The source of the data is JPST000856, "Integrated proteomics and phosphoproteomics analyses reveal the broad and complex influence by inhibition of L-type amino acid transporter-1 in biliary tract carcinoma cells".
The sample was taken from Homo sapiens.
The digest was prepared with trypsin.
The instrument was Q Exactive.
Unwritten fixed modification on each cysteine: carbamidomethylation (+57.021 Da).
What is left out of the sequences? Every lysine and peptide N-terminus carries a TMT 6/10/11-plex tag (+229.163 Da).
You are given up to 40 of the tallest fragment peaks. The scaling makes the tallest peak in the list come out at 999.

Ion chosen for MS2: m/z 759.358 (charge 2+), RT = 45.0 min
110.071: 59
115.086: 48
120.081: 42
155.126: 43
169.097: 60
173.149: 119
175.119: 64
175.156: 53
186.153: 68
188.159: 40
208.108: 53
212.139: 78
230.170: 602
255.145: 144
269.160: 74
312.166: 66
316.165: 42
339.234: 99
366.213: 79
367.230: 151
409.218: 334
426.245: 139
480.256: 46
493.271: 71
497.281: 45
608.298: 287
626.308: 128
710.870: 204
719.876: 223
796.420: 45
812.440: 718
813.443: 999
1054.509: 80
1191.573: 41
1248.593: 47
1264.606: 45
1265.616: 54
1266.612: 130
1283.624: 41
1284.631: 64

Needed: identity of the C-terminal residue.
Arginine, written R.

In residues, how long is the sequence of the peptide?
Residues: 12.

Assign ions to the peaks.
175.119 -> y1, 426.245 -> y4, 497.281 -> y5, 812.440 -> y8, 367.230 -> b1, 255.145 -> y2-NH3, 312.166 -> y3-NH3, 409.218 -> y4-NH3, 480.256 -> y5-NH3, 493.271 -> b3-H3PO4, 608.298 -> b4-H3PO4, 339.234 -> a1, 316.165 -> int. PAF, 110.071 -> Imm-H, 120.081 -> Imm-F, 230.170 -> tag ion

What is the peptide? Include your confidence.
HGS(ph)DPAFAPGPR, high, 99%

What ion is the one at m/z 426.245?
The ion y4 accounts for m/z 426.245: the last 4 residues (PGPR), charge 1+.

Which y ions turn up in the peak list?
y1, y4, y5 and y8.